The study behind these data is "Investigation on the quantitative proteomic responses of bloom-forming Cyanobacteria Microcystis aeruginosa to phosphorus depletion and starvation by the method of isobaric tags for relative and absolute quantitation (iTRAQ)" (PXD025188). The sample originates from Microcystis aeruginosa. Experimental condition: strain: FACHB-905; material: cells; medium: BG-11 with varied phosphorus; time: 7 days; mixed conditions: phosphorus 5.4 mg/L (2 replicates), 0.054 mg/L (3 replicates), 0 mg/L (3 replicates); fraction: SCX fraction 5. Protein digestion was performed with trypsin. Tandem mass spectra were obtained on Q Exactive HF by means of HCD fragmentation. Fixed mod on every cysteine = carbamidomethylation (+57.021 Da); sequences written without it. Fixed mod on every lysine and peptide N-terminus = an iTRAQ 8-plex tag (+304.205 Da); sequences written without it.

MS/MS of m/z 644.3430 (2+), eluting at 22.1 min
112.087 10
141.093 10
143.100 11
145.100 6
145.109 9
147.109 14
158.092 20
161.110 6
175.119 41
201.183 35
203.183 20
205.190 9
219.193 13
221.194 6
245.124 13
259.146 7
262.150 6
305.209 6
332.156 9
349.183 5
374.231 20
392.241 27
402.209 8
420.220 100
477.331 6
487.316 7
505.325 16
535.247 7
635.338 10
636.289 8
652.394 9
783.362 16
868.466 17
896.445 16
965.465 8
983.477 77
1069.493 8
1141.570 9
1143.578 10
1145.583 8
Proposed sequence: SLFTDASSR (0.99)
PTMs: only the fixed ones; Monoisotopic mass: 1286.6773 Da; Error: -4.6 ppm; Intensity explained: 55%; Order not fixed by the main ion series: none
Fragment assignments: 175.119: y1, 262.150: y2, 349.183: y3, 420.220: y4, 535.247: y5, 636.289: y6, 783.362: y7, 896.445: y8, 392.241: b1, 505.325: b2, 652.394: b3, 868.466: b5, 158.092: y1-NH3, 245.124: y2-NH3, 332.156: y3-NH3, 402.209: y4-H2O, 487.316: b2-H2O, 477.331: a2, 635.338: prec-H2O++, 112.087: imm(R-NH3)